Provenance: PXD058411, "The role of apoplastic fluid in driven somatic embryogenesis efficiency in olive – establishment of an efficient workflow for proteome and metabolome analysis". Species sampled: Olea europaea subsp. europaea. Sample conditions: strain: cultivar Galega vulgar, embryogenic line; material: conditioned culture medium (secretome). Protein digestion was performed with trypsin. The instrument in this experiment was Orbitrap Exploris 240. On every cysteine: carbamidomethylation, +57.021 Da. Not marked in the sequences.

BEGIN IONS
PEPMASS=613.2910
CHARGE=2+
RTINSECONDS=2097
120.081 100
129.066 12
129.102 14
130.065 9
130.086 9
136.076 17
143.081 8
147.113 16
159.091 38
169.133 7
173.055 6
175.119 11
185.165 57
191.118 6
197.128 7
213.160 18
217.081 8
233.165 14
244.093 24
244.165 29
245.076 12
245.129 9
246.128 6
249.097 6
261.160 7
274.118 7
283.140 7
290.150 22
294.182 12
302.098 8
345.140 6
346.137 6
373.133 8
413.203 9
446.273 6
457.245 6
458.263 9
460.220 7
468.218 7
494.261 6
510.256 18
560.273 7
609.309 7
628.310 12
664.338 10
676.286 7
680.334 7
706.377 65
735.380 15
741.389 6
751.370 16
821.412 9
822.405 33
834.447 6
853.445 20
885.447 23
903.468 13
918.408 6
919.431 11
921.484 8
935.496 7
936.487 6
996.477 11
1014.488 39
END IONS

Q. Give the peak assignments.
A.
147.113  y1
294.182  y2
510.256  y4
706.377  y6
853.445  y7
129.066  b2
244.093  b3
373.133  b4
129.102  y1-18
130.086  y1-17
345.140  a4
302.098  int. GDE
413.203  int. PVSE
560.273  int. PVSEF
120.081  Imm-F

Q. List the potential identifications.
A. {"AGDEFPVSEFK": 0.99}